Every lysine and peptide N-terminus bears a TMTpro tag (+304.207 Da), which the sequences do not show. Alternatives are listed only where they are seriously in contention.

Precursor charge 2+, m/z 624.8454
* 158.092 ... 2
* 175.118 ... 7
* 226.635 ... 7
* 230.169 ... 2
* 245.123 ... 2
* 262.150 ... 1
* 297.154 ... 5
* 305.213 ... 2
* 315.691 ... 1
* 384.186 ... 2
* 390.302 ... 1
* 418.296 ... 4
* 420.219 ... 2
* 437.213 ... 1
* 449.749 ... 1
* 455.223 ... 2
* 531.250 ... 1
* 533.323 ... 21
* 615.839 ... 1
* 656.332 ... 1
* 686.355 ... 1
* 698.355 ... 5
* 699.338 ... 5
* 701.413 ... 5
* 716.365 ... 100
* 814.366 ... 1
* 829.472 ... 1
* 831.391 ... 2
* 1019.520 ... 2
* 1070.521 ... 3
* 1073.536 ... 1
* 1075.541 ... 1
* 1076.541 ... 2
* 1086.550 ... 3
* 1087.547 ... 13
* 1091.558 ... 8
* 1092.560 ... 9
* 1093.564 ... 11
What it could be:
- LDPAQSASR - high, 99%
Monoisotopic mass: 1247.6795 Da
Mass error: -2.6 ppm
Protein's organism: Mus musculus
Order not fixed by the main ion series: P3-A4, S6-A7
Marked peaks:
716.37: y7
533.32: b2
175.12: y1
699.34: y7-NH3
698.36: y7-H2O
297.15: int. PAQ
701.41: b4
418.30: b1
831.39: y8
305.21: intact tag
158.09: y1-NH3
420.22: y4
245.12: y2-NH3
384.19: int. PAQS
455.22: int. PAQSA
262.15: y2
390.30: a1
814.37: y8-NH3
531.25: y5-NH3
829.47: b5
615.84: prec-H2O 2+

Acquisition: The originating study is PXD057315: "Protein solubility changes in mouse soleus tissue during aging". The sample under study is from Mus musculus. Tissue fractions run on short gels, in-gel trypsin digestion, 18-plex TMT labelling, basic pH reverse phase fractionation, nano C18 LC-MS/MS (90 min gradient) on Orbitrap Exploris 480, data-dependent HCD. The sample: run type: fraction series; material: soleus muscle; fraction: 54. Enzyme: trypsin. Tandem mass spectra were obtained on Orbitrap Exploris 480 by means of HCD fragmentation.